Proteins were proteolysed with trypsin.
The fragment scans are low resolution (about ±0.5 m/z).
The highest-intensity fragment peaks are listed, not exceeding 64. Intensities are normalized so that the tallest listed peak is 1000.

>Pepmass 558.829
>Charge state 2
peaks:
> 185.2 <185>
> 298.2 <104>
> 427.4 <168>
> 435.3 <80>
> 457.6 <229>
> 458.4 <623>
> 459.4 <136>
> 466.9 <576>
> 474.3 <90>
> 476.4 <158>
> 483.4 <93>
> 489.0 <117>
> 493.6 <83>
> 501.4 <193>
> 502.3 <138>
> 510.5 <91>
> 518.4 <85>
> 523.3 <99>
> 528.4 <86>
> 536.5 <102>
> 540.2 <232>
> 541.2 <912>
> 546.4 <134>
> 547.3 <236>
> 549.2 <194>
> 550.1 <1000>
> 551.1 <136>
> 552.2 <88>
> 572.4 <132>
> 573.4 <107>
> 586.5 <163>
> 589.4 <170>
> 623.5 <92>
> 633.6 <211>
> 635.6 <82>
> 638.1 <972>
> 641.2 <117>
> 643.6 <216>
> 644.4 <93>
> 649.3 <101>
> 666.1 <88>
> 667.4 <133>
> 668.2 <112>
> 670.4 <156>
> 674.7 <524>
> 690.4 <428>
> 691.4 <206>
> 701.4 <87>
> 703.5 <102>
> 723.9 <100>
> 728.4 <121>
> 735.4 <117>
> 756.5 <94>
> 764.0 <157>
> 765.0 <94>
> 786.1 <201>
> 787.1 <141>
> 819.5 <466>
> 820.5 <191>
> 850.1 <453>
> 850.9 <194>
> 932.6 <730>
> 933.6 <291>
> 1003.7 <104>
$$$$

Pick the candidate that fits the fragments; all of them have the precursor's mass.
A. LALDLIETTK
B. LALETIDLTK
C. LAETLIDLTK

B. Per candidate, the matched b and y ions number 7 for A, 14 for B and 10 for C.

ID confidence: near certain
Marked peaks: 550.1 is precursor-H2O++, 932.6 is y8, 466.9 is y8++, 819.5 is y7, 690.4 is y6, 933.6 is y8 isotope, 691.4 is y6 isotope, 820.5 is y7 isotope, 185.2 is b2, 589.4 is y5, 427.4 is b4, 476.4 is y4, 298.2 is b3, 1003.7 is y9, 756.5 is b7, 623.5 is b6-H2O, 528.4 is b5